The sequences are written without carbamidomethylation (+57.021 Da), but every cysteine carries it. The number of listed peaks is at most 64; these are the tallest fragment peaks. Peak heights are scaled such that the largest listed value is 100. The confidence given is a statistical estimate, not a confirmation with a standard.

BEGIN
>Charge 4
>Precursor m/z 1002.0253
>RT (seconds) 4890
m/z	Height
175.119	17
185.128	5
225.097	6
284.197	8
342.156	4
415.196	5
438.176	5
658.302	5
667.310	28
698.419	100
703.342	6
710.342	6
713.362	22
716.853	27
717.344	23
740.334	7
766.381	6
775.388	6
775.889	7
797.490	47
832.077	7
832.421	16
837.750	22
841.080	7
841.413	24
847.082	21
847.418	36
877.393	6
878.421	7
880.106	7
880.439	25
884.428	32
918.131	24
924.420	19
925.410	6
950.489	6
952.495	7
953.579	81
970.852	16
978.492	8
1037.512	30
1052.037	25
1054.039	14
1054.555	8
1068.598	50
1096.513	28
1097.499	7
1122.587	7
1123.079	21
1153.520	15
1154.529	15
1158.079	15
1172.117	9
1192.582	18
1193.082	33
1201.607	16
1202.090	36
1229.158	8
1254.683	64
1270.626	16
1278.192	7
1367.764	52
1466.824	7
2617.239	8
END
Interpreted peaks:
  698.419 y_6
  953.579 y_9
  1254.683 y_11
  1367.764 y_12
  1068.598 y_10
  797.490 y_7
  847.418 b_24³⁺ isotope
  1202.090 b_23²⁺ isotope
  1193.082 b_23-NH3²⁺
  884.428 b_8
  1096.513 b_10
  667.310 b_13-H2O²⁺
  716.853 b_14-H2O²⁺
  1052.037 b_20²⁺
  717.344 b_14-NH3²⁺
  713.362 b_6
  847.082 b_24³⁺
  1192.582 b_23-H2O²⁺
  175.119 y_1
  1201.607 b_23²⁺
  1154.529 b_11 isotope
  1153.520 b_11
  1158.079 b_22²⁺
  1054.039 y_19²⁺
  1172.117 y_21²⁺
  1054.555 y_19²⁺ isotope
  284.197 b_3
  978.492 b_19²⁺
  1097.499 b_10 isotope
  1278.192 y_23²⁺
  1122.587 y_20²⁺
  1466.824 y_13
  775.889 b_15²⁺ isotope
  880.106 b_25³⁺
  225.097 int(SH)
  775.388 b_15²⁺
  766.381 b_15-H2O²⁺
  185.128 b_2
  415.196 int(LWD)
  438.176 int(HEGN)
  342.156 int(HGF)
Ranked matches:
  IAVYHEGNPDGPTVVLVHGFPDSHVLWDGVVPLLAER - confident
Modified residues: none
Molecular formula: C185H278N48O52
Error: +3.4 ppm
Cleavages seen: 23 of 36
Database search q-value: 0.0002
Measured neutral mass: 4004.072 Da
Order not shown by the fragments: I1-A2, Y4-E6, G7-N8, P9-D10, P12-V14, P21-D22, G29-V30, P32-E36

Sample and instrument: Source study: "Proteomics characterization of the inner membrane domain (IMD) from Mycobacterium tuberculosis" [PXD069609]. Origin (species): Mycobacterium tuberculosis TBR27. Conditions of this sample: material: inner membrane domain fraction; medium: Middlebrook 7H9 with OADC. The protease here was trypsin. Instrument = Q Exactive.